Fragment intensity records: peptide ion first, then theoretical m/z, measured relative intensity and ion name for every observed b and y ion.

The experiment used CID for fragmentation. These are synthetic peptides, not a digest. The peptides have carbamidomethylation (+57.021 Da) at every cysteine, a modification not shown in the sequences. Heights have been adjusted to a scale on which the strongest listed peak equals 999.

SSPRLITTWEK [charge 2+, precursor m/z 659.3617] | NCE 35
271.16/9 b5++
272.12/6 b3
276.16/157 y2
332.67/1 y5++
389.21/27 y6++
428.23/107 b4
462.23/262 y3
521.79/35 b9++
541.31/133 b5
563.28/430 y4
572.33/517 y9++
586.31/115 b10++
615.85/49 y10++
654.39/115 b6
664.33/74 y5
755.44/247 b7
777.41/86 y6
856.49/410 b8
890.50/113 y7
1042.57/734 b9
1046.60/16 y8
1143.65/96 y9
1171.61/999 b10

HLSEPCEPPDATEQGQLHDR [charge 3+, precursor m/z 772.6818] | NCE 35
234.12/6 b4++
251.15/136 b2
282.64/4 b5++
290.15/84 y2
334.68/3 y5++
338.18/20 b3
363.19/17 y6++
427.18/109 b7++
427.20/109 y3
427.22/109 y7++
467.22/130 b4
475.71/14 b8++
491.74/15 y8++
524.23/12 b9++
540.29/87 y4
542.26/46 y9++
564.28/10 b5
577.78/138 y10++
581.75/6 b10++
617.26/55 b11++
635.29/12 y11++
667.79/29 b12++
668.35/40 y5
683.82/32 y12++
724.31/93 b6
725.37/179 y6
732.31/999 b13++
732.35/999 y13++
796.34/26 b14++
796.87/26 y14++
824.85/15 b15++
853.35/598 b7
853.43/598 y7
876.88/17 y15++
888.88/24 b16++
925.41/800 y16++
945.42/57 b17++
950.40/17 b8
982.47/104 y8
989.93/62 y17++
1013.95/82 b18++
1033.45/865 y18++
1047.46/3 b9
1071.46/107 b19++
1083.52/69 y9
1089.99/134 y19++
1154.55/64 y10
1162.48/75 b10
1233.52/29 b11
1269.58/15 y11
1334.57/14 b12
1366.63/39 y12
1463.61/102 b13
1463.69/102 y13
1591.67/9 b14
1592.73/7 y14
1648.69/1 b15
1849.81/1 y16
1889.83/2 b17

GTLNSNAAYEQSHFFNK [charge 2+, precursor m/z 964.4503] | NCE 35
272.16/5 b3
386.20/23 b4
408.22/235 y3
473.24/38 b5
555.29/446 y4
587.28/53 b6
600.28/19 y9++
635.80/24 y10++
658.32/105 b7
687.31/30 b13++
692.35/276 y5
728.34/99 y12++
729.35/109 b8
779.38/528 y6
828.87/564 y14++
834.38/29 b15++
885.42/373 y15++
891.40/240 b16++
892.42/241 b9
907.44/411 y7
935.94/54 y16++
1021.46/97 b10
1036.48/823 y8
1149.52/107 b11
1199.55/999 y9
1236.55/107 b12
1270.59/951 y10
1341.62/423 y11
1373.61/308 b13
1455.67/206 y12
1520.68/337 b14
1542.70/168 y13
1656.74/79 y14
1667.74/231 b15
1769.82/3 y15
1781.79/37 b16

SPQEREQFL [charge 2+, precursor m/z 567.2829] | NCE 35
185.09/24 b2
279.17/357 y2
299.65/6 b5++
313.15/27 b3
364.17/9 b6++
407.23/28 y3
411.21/33 y6++
428.20/143 b7++
442.19/72 b4
475.24/233 y7++
501.74/999 b8++
523.77/332 y8++
536.27/45 y4
598.29/140 b5
692.37/133 y5
727.34/145 b6
821.42/173 y6
855.40/631 b7
949.47/128 y7
1002.46/72 b8
1046.53/3 y8

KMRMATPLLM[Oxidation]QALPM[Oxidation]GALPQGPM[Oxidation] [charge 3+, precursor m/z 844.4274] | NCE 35
263.11/56 y2
309.66/1 b5++
320.13/69 y3
360.19/3 b6++
416.24/4 b3
448.19/6 y4
465.26/15 b8++
521.80/54 b9++
545.24/230 y5
547.28/12 b4
595.32/48 b10++
618.32/12 b5
658.32/54 y6
659.35/39 b11++
694.86/121 b12++
719.37/90 b6
729.36/29 y7
751.41/523 b13++
786.38/45 y8
816.42/70 b7
873.45/39 b15++
929.51/12 b8
933.42/13 y9
937.48/98 b17++
994.02/999 b18++
1030.47/251 y10
1042.55/52 b19++
1042.59/52 b9
1106.58/639 b20++
1135.09/527 b21++
1143.55/55 y11
1183.61/143 b22++
1189.63/8 b10
1214.59/9 y12
1317.68/4 b11
1342.65/17 y13
1388.72/5 b12
1489.68/14 y14
1501.81/4 b13
1602.77/5 y15

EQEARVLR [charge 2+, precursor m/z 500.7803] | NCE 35
175.12/289 y1
258.11/46 b2
272.19/21 y4++
288.20/150 y2
307.65/879 b5++
307.71/879 y5++
357.18/30 b6++
372.23/64 y6++
387.15/279 b3
387.27/279 y3
413.72/23 b7++
436.26/999 y7++
458.19/76 b4
543.37/15 y4
614.29/109 b5
614.41/109 y5
713.36/52 b6
743.45/28 y6
826.44/460 b7
871.51/19 y7

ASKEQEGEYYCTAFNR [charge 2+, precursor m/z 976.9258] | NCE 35
287.17/10 b3
289.16/17 y2
416.21/94 b4
430.19/3 b8++
436.23/89 y3
507.27/118 y4
511.72/1 b9++
544.27/49 b5
593.26/4 b10++
608.32/161 y5
612.26/11 y9++
673.27/139 b11++
673.32/139 b6
730.34/29 b7
759.31/4 b13++
768.35/410 y6
769.32/77 y12++
832.85/4 b14++
833.84/4 y13++
859.38/122 b8
889.87/60 b15++
897.89/409 y14++
931.41/541 y7
941.41/117 y15++
1022.44/112 b9
1094.47/624 y8
1185.51/145 b10
1223.52/179 y9
1280.54/999 y10
1345.54/69 b11
1409.58/386 y11
1446.58/52 b12
1517.62/75 b13
1537.64/274 y12
1664.69/58 b14
1666.68/217 y13
1778.73/46 b15
1794.78/3 y14

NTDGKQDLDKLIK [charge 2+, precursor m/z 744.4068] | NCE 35
216.10/26 b2
260.20/81 y2
322.65/5 b6++
331.12/22 b3
373.28/115 y3
380.17/4 b7++
388.15/45 b4
422.76/7 y7++
486.79/4 y8++
494.22/6 b9++
501.38/605 y4
516.24/55 b5
550.84/44 y9++
558.27/70 b10++
579.35/999 y10++
614.81/199 b11++
616.40/105 y5
636.86/333 y11++
644.30/103 b6
671.35/546 b12++
687.39/206 y12++
729.49/287 y6
759.33/191 b7
844.51/221 y7
872.41/99 b8
972.57/324 y8
987.44/543 b9
1100.67/71 y9
1115.53/122 b10
1157.69/140 y10
1228.62/160 b11
1272.72/78 y11
1341.70/161 b12